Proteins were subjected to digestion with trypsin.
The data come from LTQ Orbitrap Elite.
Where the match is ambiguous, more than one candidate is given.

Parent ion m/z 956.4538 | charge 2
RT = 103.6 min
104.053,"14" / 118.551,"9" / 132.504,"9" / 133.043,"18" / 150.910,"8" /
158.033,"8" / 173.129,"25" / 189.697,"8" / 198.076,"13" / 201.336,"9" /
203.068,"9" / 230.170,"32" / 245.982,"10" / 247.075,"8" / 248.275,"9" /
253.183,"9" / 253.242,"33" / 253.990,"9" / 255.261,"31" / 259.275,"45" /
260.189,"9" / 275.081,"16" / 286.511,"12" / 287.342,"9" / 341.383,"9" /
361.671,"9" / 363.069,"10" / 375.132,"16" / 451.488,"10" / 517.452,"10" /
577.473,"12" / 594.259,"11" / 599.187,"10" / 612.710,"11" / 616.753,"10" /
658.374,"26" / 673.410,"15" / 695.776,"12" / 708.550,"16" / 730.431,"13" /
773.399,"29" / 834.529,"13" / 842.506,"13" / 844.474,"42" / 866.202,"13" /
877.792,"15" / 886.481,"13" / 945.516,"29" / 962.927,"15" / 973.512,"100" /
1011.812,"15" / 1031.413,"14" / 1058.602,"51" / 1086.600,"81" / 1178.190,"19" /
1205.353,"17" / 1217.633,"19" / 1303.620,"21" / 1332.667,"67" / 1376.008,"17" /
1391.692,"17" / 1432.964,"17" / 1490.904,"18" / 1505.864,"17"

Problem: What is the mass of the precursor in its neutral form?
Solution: Using (m/z − 1.00728) × 2, the mass is 1910.893 Da.

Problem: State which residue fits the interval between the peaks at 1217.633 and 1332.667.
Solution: Gap 115.034: aspartate (D), residue mass 115.027.

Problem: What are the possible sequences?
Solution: TVDK[TMT6plex]GNELMDSTC[Carbamidomethyl]NV
P(correct): 0.99
Competing matches: nothing close

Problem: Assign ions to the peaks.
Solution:
| m/z | ion |
|---|---|
| 104.053 | imm(M) |
| 133.043 | imm(C(cam)) |
| 173.129 | a2 |
| 230.170 | tag ion |
| 375.132 | y3-NH3 |
| 658.374 | internal K[TMT6plex]GNE |
| 673.410 | b4 |
| 730.431 | b5 |
| 844.474 | b6 |
| 945.516 | a7 |
| 973.512 | b7 |
| 1058.602 | a8 |
| 1086.600 | b8 |
| 1217.633 | b9 |
| 1332.667 | b10 |

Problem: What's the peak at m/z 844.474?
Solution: The peak at m/z 844.474 belongs to b6, i.e. the first 6 residues (TVDKGN), charge 1+.

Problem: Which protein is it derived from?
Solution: Matrix metalloproteinase-14 (Membrane-inserted) (MGAL_10B064187, A0A8B6GWE8), residues 474 to 488.